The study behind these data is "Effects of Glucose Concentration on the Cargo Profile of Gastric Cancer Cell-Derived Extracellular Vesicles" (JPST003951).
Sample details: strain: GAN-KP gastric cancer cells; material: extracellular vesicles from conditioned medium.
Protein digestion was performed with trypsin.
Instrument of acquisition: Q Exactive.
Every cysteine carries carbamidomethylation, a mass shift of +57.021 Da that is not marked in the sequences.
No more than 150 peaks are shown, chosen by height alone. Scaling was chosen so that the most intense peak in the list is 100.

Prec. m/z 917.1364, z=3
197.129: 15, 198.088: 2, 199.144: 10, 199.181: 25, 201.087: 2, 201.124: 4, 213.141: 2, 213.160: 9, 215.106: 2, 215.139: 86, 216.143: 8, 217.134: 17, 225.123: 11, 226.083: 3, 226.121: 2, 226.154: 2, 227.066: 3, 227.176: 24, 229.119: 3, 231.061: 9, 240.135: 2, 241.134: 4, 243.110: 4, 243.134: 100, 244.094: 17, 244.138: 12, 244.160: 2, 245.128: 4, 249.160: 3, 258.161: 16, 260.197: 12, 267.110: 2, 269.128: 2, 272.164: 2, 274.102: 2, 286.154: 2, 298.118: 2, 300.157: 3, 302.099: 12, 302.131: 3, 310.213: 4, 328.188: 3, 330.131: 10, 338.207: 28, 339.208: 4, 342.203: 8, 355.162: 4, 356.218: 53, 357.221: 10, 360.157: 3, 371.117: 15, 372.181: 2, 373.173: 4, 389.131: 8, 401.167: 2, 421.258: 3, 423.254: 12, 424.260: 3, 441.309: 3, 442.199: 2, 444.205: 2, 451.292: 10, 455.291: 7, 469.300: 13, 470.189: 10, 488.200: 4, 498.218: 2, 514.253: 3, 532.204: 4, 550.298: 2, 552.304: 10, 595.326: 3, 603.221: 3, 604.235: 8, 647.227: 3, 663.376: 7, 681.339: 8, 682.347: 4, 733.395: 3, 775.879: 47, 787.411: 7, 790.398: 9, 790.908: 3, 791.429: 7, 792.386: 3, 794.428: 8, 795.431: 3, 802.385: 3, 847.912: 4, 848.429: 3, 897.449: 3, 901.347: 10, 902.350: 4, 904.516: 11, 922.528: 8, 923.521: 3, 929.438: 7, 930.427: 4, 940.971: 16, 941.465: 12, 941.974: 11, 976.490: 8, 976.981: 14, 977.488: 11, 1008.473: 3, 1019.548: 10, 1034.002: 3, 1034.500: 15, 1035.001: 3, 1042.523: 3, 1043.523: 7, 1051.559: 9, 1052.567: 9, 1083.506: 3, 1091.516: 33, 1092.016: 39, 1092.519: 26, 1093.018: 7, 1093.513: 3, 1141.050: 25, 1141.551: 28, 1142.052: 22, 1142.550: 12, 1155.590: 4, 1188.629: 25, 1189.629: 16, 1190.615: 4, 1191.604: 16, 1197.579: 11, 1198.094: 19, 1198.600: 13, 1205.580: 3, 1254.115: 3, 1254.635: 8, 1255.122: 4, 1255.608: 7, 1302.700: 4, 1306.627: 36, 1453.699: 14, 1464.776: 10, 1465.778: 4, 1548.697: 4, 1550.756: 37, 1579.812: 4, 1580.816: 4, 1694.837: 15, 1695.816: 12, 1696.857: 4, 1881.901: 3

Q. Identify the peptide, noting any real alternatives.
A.
#1 EIILVDDASVDDYLHEKLEEYIK (0.99)

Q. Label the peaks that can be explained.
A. [(260.197, "y2"), (423.254, "y3"), (552.304, "y4"), (681.339, "y5"), (794.428, "y6"), (922.528, "y7"), (1051.559, "y8"), (1188.629, "y9"), (1464.776, "y11"), (1579.812, "y12"), (790.398, "y12^2+"), (1694.837, "y13"), (847.912, "y13^2+"), (897.449, "y14^2+"), (940.971, "y15^2+"), (976.490, "y16^2+"), (1034.002, "y17^2+"), (1091.516, "y18^2+"), (1141.050, "y19^2+"), (1197.579, "y20^2+"), (1254.115, "y21^2+"), (243.134, "b2"), (356.218, "b3"), (469.300, "b4"), (904.516, "y7-H2O"), (225.123, "b2-H2O"), (338.207, "b3-H2O"), (451.292, "b4-H2O"), (215.139, "a2"), (441.309, "a4"), (199.181, "internal II-CO"), (213.160, "internal LV"), (227.176, "internal II"), (231.061, "internal DD"), (267.110, "internal HE"), (274.102, "internal DAS"), (302.099, "internal DDA"), (328.188, "internal LVD"), (330.131, "internal VDD"), (373.173, "internal DASV"), (389.131, "internal DDAS"), (401.167, "internal VDDA"), (216.143, "a2 13C"), (244.138, "b2 13C"), (339.208, "b3-H2O 13C"), (357.221, "b3 13C"), (424.260, "y3 13C"), (682.347, "y5 13C"), (795.431, "y6 13C"), (941.465, "y15^2+ 13C"), (941.974, "y15^2+ 13C2"), (1052.567, "y8 13C"), (1092.016, "y18^2+ 13C"), (1092.519, "y18^2+ 13C2"), (1093.018, "y18^2+ 13C3"), (1141.551, "y19^2+ 13C"), (1142.052, "y19^2+ 13C2"), (1142.550, "y19^2+ 13C3"), (1189.629, "y9 13C"), (1465.778, "y11 13C"), (1580.816, "y12 13C")]

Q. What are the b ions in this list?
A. b2, b3 and b4.